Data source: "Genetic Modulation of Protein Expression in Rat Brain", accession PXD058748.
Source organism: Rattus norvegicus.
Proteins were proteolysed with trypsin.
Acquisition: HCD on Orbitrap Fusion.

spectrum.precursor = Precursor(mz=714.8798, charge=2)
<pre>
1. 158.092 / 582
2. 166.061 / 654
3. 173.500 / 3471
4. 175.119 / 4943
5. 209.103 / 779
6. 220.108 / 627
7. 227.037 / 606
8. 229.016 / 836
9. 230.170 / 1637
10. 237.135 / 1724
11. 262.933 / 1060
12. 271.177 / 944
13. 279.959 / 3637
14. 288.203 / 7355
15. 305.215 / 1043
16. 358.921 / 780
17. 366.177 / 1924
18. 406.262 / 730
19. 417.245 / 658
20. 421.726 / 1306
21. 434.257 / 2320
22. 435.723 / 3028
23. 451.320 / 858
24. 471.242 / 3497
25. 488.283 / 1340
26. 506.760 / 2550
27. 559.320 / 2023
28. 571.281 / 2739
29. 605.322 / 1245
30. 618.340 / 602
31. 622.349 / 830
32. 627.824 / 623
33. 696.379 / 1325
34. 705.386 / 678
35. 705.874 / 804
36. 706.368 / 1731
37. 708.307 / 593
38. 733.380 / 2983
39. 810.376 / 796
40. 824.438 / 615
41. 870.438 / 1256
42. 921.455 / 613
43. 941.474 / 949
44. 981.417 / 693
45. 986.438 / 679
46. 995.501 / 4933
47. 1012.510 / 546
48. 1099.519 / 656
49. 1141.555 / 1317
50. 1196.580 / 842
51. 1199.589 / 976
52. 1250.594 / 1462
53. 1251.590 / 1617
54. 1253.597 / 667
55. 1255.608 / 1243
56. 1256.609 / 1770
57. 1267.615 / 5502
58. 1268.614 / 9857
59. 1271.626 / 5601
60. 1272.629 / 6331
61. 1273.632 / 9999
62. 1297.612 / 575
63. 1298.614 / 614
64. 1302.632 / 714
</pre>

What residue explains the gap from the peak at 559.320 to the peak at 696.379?
The gap is 137.059, which matches histidine (H), residue mass 137.059.

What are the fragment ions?
y2 (288.203); y1 (175.119); y9 (995.501); b6 2+ (471.242); b5 2+ (435.723); b4 (733.380); b8 2+ (571.281); b7 2+ (506.760); b1 (434.257); y5 (559.320); precursor-NH3 2+ (706.368); y4 (488.283); y6 (696.379); b8 (1141.555); b5 (870.438); b3 (605.322); intact tag (305.215); b6 (941.474); y2-NH3 (271.177); precursor-H2O 2+ (705.874); HA internal (209.103); a1 (406.262); a4 (705.386); y3 (417.245); b9 2+ (627.824); y7 (824.438); y8-NH3 (921.455); y1-NH3 (158.092); b7 (1012.510)

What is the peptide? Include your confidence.
(+304.21)-EGNQHAAELR (confidence 0.99)

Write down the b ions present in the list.
b1, b3, b4, b5, b6, b7, b8 and b9.